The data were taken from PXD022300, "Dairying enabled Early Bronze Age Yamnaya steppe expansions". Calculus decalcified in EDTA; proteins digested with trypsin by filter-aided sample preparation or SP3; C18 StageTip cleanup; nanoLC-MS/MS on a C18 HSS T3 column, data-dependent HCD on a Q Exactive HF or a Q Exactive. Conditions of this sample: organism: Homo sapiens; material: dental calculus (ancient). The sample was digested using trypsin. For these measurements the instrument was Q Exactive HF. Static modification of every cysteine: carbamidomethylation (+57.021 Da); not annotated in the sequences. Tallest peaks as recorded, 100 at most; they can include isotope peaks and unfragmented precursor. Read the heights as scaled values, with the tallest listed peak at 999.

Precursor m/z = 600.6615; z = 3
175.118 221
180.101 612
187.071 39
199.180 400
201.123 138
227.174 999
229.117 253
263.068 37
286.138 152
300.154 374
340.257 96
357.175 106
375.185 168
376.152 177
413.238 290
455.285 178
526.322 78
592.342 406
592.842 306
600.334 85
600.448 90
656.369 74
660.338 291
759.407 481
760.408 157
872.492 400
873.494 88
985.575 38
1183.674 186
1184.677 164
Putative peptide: LM(ox)DLGAPTIIVNNEKR
Match confidence: confident, 98%
Not ruled out: -
Error: +0.9 ppm
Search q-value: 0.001
Residues whose order the peaks leave open: L1-D3, G5-A6, P7-T8, N12-K15
What each peak is: 175.118 [y1], 286.138 [int DLG], 357.175 [int DLGA], 376.152 [b3], 592.342 [y10(2+)], 592.842 [y10(2+) iso1], 656.369 [y12(2+)], 660.338 [y5], 759.407 [y6], 760.408 [y6 iso1], 872.492 [y7], 873.494 [y7 iso1], 985.575 [y8], 1183.674 [y10], 1184.677 [y10 iso1]